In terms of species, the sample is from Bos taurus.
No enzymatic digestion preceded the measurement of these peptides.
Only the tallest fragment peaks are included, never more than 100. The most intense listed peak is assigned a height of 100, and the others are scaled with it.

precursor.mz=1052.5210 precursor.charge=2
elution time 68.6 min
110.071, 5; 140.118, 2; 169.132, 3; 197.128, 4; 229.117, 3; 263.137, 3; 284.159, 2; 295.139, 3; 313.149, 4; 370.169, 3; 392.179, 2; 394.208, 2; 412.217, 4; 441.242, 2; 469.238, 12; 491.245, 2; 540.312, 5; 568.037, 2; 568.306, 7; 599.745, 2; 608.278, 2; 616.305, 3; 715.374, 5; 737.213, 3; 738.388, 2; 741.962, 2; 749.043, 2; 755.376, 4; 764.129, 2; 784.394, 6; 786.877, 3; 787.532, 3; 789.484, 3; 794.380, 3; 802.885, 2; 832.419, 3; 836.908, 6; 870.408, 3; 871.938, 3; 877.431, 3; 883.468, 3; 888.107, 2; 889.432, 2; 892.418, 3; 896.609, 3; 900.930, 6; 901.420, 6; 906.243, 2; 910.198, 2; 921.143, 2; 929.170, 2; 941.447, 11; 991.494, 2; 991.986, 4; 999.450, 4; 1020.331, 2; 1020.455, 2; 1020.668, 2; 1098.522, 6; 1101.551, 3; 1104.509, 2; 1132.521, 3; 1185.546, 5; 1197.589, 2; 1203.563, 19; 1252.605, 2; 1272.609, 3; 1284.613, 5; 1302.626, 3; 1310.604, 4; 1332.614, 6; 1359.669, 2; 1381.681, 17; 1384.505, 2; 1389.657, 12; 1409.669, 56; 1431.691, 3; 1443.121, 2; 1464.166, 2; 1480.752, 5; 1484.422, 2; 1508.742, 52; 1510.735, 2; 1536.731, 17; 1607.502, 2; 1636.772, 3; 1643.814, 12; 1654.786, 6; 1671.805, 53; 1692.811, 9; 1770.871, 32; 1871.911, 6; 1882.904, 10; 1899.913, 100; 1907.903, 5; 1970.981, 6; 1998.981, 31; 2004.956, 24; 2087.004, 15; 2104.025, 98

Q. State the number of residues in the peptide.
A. Number of residues: 20.

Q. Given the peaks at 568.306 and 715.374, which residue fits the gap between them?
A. Gap 147.068: phenylalanine (F), residue mass 147.068.

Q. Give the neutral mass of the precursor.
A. A neutral mass of 2103.027 Da follows from (m/z − 1.00728) × 2.

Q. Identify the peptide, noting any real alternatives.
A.
* VPSQGVFSVAENGHVYVEVS, probability 99%

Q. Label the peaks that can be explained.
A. y(7) at 832.419 | y(8) at 889.432 | y(10) at 1132.521 | y(11) at 1203.563 | y(12) at 1302.626 | y(13) at 1389.657 | y(14) at 1536.731 | y(16) at 1692.811 | y(18) at 1907.903 | y(19) at 2004.956 | b(2) at 197.128 | b(3) at 284.159 | b(4) at 412.217 | b(5) at 469.238 | b(6) at 568.306 | b(7) at 715.374 | b(11) at 1101.551 | b(13) at 1272.609 | b(14) at 1409.669 | b(15) at 1508.742 | b(16) at 1671.805 | b(17) at 1770.871 | b(18) at 1899.913 | b(19) at 1998.981 | y(11)-H2O at 1185.546 | y(12)-H2O at 1284.613 | b(4)-H2O at 394.208 | b(8)-H2O at 784.394 | b(9)-H2O at 883.468 | b(12)-H2O at 1197.589 | b(16)-NH3 at 1654.786 | b(17)-NH3^2 at 877.431 | b(18)-NH3 at 1882.904 | b(18)-H2O^2 at 941.447 | a(2) at 169.132 | a(5) at 441.242 | a(6) at 540.312 | a(14) at 1381.681 | a(15) at 1480.752 | a(16) at 1643.814 | a(18) at 1871.911 | a(19) at 1970.981 | p at 2104.025 | int. VE at 229.117 | int. VY at 263.137 | int. PSQ-H2O at 295.139 | int. PSQ at 313.149 | int. PSQG at 370.169 | int. YVE at 392.179 | int. VYVE at 491.245 | int. PSQGVF at 616.305 | immonium H at 110.071